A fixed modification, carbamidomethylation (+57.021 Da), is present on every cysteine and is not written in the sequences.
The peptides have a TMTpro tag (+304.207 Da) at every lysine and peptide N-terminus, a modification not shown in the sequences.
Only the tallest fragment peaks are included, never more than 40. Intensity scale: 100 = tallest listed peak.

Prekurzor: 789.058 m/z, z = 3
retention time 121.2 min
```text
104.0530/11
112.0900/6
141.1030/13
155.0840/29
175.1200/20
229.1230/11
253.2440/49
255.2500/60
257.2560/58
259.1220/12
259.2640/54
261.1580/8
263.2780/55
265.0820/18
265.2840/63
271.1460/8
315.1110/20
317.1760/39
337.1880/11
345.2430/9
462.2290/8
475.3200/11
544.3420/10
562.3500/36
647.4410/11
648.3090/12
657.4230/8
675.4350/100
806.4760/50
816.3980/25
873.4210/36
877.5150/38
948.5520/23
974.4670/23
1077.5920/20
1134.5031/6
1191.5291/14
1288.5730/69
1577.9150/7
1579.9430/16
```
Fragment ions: 175.12 is y1 +R, 462.23 is y4 +ESA, 648.31 is y5 +W, 816.40 is y7 +PA, 873.42 is y8 +G, 974.47 is y9 +T, 1134.50 is y10 +C, 1191.53 is y11 +G, 1288.57 is y12 +P, 475.32 is b2 +GI, 562.35 is b3 +S, 675.44 is b4 +I, 806.48 is b5 +M, 877.52 is b6 +A, 948.55 is b7 +A, 1077.59 is b8 +E, 544.34 is b3-H2O, 657.42 is b4-H2O, 647.44 is a4, 315.11 is internal PGC, 104.05 is imm M
Peptide matches:
1) GISIMAAEPGCTGPAWESAR (99%)
Monoisotopic mass: 2364.1527 Da
Cleavages seen: 15 of 19
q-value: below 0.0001
Stretches of unproven order: G1-I2, P14-A15, E17-A19

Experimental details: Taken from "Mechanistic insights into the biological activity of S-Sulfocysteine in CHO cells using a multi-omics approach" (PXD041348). The origin of the sample is Cricetulus griseus. Recorded for this sample: run type: fraction series; strain: CHO-K1 GS; material: cells; extract: tryptic peptides, high pH reversed-phase fraction; fraction: fraction 3. The proteins had been digested by trypsin. Instrument = timsTOF Pro.